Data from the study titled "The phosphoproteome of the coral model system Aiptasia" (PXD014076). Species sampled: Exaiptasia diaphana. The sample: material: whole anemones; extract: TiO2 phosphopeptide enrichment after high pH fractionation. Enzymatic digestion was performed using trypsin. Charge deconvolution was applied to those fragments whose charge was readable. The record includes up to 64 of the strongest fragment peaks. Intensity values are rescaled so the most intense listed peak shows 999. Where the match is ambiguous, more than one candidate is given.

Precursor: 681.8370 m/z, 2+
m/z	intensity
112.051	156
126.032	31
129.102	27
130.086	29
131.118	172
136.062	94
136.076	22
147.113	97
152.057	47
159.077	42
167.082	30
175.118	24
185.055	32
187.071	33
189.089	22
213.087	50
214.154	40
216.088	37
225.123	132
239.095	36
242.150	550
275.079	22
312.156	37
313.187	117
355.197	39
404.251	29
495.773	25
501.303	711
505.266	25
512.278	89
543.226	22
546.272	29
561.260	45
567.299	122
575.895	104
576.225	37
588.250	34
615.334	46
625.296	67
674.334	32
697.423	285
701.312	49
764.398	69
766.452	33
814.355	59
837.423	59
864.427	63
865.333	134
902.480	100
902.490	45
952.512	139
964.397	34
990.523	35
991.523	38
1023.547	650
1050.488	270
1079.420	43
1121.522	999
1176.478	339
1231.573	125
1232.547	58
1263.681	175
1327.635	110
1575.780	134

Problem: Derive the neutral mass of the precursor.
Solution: The calculation (m/z − 1.00728) × 2 returns 1361.659 Da.

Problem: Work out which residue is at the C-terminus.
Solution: K, lysine.

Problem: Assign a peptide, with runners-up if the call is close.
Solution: IQAGES[Phospho]PVPSGLK
Certainty: secure, 99%

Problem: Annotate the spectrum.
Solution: y1-H2O = 129.102, y1-NH3 = 130.086, y1 = 147.113, int GE-CO = 159.077, int GE = 187.071, a2 = 214.154, b2-NH3 = 225.123, b2 = 242.150, b3 = 313.187, int PSGL = 355.197, y4 = 404.251, y5 = 501.303, y11-H3PO4^2 = 512.278, y11^2 = 561.260, y12^2 = 625.296, y7 = 697.423, b8-H3PO4 = 764.398, y8-H3PO4 = 766.452, y8 = 864.427, y10-H3PO4 = 952.512, y11-H3PO4 = 1023.547, y10 = 1050.488, y11 = 1121.522, y12-H2O = 1231.573, y12-NH3 = 1232.547

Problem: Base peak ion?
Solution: The identity of the m/z 1121.522 peak is y11: the last 11 residues (AGESPVPSGLK), charge 1+.

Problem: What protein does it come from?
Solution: K Homology domain-containing protein (A0A913XTU7), residues 36 to 48.